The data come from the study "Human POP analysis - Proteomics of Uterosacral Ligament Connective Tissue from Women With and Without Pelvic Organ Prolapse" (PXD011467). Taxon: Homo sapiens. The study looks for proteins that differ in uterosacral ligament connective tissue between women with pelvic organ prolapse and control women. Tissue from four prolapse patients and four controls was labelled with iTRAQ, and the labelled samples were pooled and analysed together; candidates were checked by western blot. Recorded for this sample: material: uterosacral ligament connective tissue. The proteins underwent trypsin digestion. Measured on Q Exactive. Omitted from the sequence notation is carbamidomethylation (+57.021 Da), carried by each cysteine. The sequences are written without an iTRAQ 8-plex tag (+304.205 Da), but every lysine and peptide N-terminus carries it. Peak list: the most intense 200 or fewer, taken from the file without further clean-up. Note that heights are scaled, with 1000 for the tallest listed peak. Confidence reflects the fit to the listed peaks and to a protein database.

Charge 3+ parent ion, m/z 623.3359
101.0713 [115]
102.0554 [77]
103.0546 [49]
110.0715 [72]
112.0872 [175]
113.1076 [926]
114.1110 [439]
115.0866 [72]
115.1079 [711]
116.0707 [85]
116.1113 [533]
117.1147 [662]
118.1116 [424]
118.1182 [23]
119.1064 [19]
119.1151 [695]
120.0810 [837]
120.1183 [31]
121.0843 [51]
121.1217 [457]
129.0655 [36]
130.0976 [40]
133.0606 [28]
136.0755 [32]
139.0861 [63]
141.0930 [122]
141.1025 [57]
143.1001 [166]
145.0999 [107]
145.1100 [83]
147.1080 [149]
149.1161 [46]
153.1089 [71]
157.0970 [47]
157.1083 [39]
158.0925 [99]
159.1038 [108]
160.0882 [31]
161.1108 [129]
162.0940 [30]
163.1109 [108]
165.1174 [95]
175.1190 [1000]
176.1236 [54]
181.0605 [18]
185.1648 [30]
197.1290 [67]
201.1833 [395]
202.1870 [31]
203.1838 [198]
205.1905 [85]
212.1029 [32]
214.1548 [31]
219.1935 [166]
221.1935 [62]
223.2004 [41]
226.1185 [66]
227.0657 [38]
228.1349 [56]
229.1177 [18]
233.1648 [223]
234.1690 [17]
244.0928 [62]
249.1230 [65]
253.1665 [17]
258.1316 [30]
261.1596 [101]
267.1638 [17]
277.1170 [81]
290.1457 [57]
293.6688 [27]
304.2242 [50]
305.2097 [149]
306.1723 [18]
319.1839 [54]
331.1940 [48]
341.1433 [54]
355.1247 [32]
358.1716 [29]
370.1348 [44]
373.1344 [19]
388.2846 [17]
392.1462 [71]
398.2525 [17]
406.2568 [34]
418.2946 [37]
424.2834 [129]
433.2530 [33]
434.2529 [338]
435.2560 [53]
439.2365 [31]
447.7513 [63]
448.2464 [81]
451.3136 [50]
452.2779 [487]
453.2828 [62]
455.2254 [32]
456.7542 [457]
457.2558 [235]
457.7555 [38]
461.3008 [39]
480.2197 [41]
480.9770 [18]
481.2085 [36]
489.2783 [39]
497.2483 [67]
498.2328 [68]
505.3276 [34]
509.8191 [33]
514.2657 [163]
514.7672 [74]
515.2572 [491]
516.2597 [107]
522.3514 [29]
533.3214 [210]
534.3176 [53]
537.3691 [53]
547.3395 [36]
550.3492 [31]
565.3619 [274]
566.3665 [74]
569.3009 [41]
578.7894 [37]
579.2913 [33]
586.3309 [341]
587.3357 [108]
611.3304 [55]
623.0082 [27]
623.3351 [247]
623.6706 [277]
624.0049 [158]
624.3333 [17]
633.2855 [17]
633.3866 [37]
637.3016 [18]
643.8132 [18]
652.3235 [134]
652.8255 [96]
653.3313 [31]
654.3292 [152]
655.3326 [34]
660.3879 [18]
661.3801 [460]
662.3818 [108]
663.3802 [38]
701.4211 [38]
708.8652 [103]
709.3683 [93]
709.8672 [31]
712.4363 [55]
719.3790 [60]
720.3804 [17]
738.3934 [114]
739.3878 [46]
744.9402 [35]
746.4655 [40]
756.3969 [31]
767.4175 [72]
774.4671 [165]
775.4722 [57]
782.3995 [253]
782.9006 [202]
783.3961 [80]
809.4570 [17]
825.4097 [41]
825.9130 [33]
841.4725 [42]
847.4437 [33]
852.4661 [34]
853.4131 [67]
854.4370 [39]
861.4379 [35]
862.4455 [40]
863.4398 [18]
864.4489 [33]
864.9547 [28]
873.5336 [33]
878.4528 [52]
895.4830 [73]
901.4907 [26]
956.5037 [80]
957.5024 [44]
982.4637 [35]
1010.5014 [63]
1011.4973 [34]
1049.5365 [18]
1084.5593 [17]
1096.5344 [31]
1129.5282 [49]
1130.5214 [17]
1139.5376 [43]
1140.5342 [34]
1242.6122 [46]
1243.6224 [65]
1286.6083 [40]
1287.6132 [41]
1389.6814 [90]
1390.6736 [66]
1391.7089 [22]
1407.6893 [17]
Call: FIFEDQIRPQDR (confidence 99%)
Modifications: only the fixed ones; Formula: C77[13C]7H130N23[15N]O24; Bonds covered: 9 of 11; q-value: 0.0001; Source protein: Band 3 anion transport protein (SLC4A1, P02730); Residues: 139-150; Order not shown by the fragments: I7-R8, P9-Q10
Peak annotations: 175.12 -> y1, 113.11 -> reporter ion, 115.11 -> reporter ion, 119.12 -> reporter ion, 117.11 -> reporter ion, 116.11 -> reporter ion, 515.26 -> y4, 452.28 -> b1, 121.12 -> reporter ion, 456.75 -> y7++, 114.11 -> reporter ion, 118.11 -> reporter ion, 623.67 -> parent+++ isotope, 565.36 -> b2, 623.34 -> parent+++, 457.26 -> y7++ isotope, 112.09 -> imm. R-NH3, 514.27 -> y8++, 624.00 -> parent+++ 2nd isotope, 654.33 -> y5-NH3, 652.32 -> y10++, 424.28 -> a1, 101.07 -> imm. Q, 516.26 -> y4 isotope, 708.87 -> y11++, 158.09 -> y1-NH3, 652.83 -> y10++ isotope, 709.37 -> y11++ isotope, 956.50 -> b5, 102.06 -> imm. E, 566.37 -> b2 isotope, 514.77 -> y8++ isotope, 895.48 -> y7-NH3, 767.42 -> y6-NH3, 392.15 -> int. FED, 498.23 -> y4-NH3, 497.25 -> y4-H2O, 447.75 -> y7-H2O++, 1010.50 -> y8-NH3, 453.28 -> b1 isotope, 290.15 -> y2, 712.44 -> b3, 341.14 -> int. PQD, 176.12 -> y1 isotope, 537.37 -> a2, 957.50 -> b5 isotope, 1139.54 -> y9-NH3, 841.47 -> b4, 1287.61 -> y10-NH3 isotope, 1286.61 -> y10-NH3, 157.11 -> y1-H2O, 457.76 -> y7++ 2nd isotope, 578.79 -> y9++, 655.33 -> y5-NH3 isotope, 1011.50 -> y8-NH3 isotope, 1140.53 -> y9-NH3 isotope, 847.44 -> b11++, 579.29 -> y9++ isotope, 355.12 -> int. EDQ-H2O, 120.12 -> reporter ion, 653.33 -> y10++ 2nd isotope, 709.87 -> y11++ 2nd isotope, 258.13 -> y4++, 118.12 -> reporter ion, 373.13 -> int. EDQ, 119.11 -> reporter ion, 643.81 -> y10-NH3++, 398.25 -> int. QIR, 1084.56 -> b6